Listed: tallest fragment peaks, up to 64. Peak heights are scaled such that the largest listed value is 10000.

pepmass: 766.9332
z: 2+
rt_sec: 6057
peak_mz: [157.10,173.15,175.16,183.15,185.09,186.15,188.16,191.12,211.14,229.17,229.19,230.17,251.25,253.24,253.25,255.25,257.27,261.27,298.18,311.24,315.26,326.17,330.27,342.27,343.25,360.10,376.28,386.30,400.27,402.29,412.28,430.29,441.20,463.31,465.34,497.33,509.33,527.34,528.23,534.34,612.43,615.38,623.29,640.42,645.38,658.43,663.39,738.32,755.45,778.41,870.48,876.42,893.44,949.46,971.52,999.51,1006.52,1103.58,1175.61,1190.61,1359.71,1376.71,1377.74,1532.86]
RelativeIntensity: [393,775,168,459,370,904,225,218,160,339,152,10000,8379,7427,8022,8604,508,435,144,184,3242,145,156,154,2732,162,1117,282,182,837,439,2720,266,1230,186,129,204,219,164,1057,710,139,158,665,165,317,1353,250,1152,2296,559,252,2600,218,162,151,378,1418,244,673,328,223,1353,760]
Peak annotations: 376.28 -> y1 +K(tmt), 463.31 -> y2 +S, 534.34 -> y3 +A, 663.39 -> y4 +E, 778.41 -> y5 +D, 893.44 -> y6 +N(deam), 1006.52 -> y7 +I, 1103.58 -> y8 +P, 1190.61 -> y9 +S, 343.25 -> b1 +(tmt)-L, 430.29 -> b2 +S, 527.34 -> b3 +P, 640.42 -> b4 +I, 755.45 -> b5 +N(deam), 870.48 -> b6 +D, 999.51 -> b7 +E, 645.38 -> y4-H2O, 876.42 -> y6-NH3, 412.28 -> b2-H2O, 509.33 -> b3-H2O, 315.26 -> a1, 402.29 -> a2, 612.43 -> a4, 1532.86 -> p, 298.18 -> SPI internal, 326.17 -> PIN(deam) internal, 360.10 -> N(deam)DE internal, 441.20 -> PIN(deam)D internal, 230.17 -> whole tag
Candidates:
#1 (tmt)-LSPIN(deam)DEASK(tmt), confident
Theoretical neutral mass: 1531.8499 Da
Mass error: +1.2 ppm
Explained intensity: 47%
Bond coverage: 9 of 9
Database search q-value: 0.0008
Protein match: Vitellogenin (MGAL_10B083961, A0A8B6F3S5)
Taxon: Mytilus galloprovincialis
Observed mass: 1531.852 Da

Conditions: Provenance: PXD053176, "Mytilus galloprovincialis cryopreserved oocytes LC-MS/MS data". This one is from Mytilus galloprovincialis. Sample conditions: material: oocytes; multiplexed conditions: seawater control, DMSO 1.5 M, ethylene glycol 1.5 M, each cryoprotectant with flash freezing or monitored slow freezing; fraction: 3. The sample was digested using trypsin. Spectra were acquired on LTQ Orbitrap Elite.